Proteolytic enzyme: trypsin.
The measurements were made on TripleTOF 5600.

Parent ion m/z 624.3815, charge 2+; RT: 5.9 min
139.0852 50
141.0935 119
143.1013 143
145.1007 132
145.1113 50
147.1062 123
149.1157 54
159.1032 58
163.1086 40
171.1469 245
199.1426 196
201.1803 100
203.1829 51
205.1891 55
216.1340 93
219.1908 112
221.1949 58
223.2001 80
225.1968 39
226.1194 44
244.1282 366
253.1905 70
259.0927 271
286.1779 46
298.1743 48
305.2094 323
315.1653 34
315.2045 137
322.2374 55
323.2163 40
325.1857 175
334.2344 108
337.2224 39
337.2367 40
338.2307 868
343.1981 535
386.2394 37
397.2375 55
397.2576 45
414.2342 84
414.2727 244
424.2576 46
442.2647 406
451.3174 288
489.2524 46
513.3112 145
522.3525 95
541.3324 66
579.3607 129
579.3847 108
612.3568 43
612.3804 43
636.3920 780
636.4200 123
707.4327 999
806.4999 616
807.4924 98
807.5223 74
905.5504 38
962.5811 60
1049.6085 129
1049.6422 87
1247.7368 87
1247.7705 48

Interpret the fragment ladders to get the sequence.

The neutral mass of the precursor (m/z 624.3815, 2+) is 1246.748 Da.

With water plus a proton (19.018) as the starting point, the y ladder from the C-terminus reads:
y1 451.3174: +432.2996 = K(+304.21)
y2 522.3525: +71.0351 = A
y3 579.3847: +57.0322 = G
y4 636.3920: +57.0073 = G
y5 707.4327: +71.0407 = A
y6 806.4999: +99.0672 = V
y 962.5811: +156.0812 = a gap that could be R, or G + V
Whole peptide (MH+) minus the last y ion: 285.17 = residues not identified by this step

b ladder, read from the N-terminal end, beginning with a proton (1.007):
b2 199.1426: +198.1353 = possibly V + V
b3 286.1779: +87.0353 = S
b4 343.1981: +57.0202 = G
b5 442.2647: +99.0666 = V
b6 541.3324: +99.0677 = V
b7 612.3804: +71.0480 = A

Combined: <198.1353>SGVVAGGAK[iTRAQ8plex]. These steps give only the mass of each gap.

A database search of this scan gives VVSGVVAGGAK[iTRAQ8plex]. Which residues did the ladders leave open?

198.1353 Da is VV, whose residues add up to 198.137.
Its calculated mass is 1246.755 Da, and the precursor gives 1246.748.

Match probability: 0.99
Fragment matches:
- a2, 171.1469
- b2, 199.1426
- int VSG-H2O, 226.1194
- int VSG, 244.1282
- b3, 286.1779
- tag ion, 305.2094
- a4, 315.2045
- b4-H2O, 325.1857
- b4, 343.1981
- a5, 414.2727
- b5-H2O, 424.2576
- b5, 442.2647
- y1, 451.3174
- y2, 522.3525
- b6, 541.3324
- y3, 579.3847
- b7, 612.3804
- y4, 636.3920
- y5, 707.4327
- y6, 806.4999
- y8, 962.5811
- y9, 1049.6422